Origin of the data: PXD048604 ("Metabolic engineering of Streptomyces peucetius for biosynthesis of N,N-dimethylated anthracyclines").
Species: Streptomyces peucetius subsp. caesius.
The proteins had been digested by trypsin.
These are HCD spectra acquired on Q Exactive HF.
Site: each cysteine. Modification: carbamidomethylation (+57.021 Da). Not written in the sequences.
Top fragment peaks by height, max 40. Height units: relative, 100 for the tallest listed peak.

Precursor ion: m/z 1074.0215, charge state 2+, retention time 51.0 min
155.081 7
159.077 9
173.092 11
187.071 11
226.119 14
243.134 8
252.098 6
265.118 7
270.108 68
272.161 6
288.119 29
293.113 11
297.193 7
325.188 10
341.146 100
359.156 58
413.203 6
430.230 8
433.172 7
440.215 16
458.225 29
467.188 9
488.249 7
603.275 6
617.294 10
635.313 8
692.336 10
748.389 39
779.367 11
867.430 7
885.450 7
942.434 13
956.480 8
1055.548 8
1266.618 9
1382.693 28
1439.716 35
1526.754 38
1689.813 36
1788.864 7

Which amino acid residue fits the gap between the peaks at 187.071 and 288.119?
Here the gap is 101.048, a match for threonine (T) with its residue mass of 101.048.

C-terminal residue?
L/I (leucine or isoleucine).

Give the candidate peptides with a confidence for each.
DATAVYSGPTEVAHPGAVYEI
Certainty: 99%

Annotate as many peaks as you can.
748.389,y7
885.450,y8
956.480,y9
1055.548,y10
1382.693,y13
1439.716,y14
1526.754,y15
1689.813,y16
187.071,b2
288.119,b3
359.156,b4
458.225,b5
243.134,y2-H2O
867.430,y8-H2O
270.108,b3-H2O
341.146,b4-H2O
440.215,b5-H2O
603.275,b6-H2O
159.077,a2
430.230,a5
155.081,int GP
173.092,int AT
226.119,int PGA
265.118,int YE-CO
272.161,int TAV
293.113,int YE
325.188,int PGAV
488.249,int PGAVY
617.294,int PGAVYE
635.313,int PTEVAH